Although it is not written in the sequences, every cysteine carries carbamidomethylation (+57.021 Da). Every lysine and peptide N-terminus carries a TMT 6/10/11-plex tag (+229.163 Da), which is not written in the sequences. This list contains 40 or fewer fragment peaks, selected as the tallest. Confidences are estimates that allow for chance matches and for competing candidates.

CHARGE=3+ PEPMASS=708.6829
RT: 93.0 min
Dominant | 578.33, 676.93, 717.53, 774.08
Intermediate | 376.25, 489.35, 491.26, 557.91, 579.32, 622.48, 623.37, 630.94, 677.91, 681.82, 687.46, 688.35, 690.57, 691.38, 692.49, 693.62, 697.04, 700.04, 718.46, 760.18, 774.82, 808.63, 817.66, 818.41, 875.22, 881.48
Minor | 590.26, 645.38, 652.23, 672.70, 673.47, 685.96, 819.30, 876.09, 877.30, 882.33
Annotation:
- 376.25: y1
- 491.26: y2
- 557.91: b7^2
- 578.33: y3
- 579.32: y3 M+1
- 622.48: b8^2
- 691.38: y4
- 717.53: b9^2
- 774.08: b10^2
- 817.66: b11^2
- 881.48: y5
- 882.33: y5 M+1
Top candidate: M(ox)HEDINEEW(kyn)ISDK 80% or MH(ox)EDINEEW(kyn)ISDK 10%
Too few site-determining ions to place the modification firmly.
Taxon: Mus musculus
Measured neutral mass: 2123.027 Da

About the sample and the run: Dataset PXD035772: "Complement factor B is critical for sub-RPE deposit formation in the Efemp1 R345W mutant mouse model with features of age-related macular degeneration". The sample comes from Mus musculus. Enzymatic digestion was performed using trypsin. Measured on Orbitrap Fusion Lumos (CID). Fragments were measured at unit resolution, so match them within 0.5 m/z.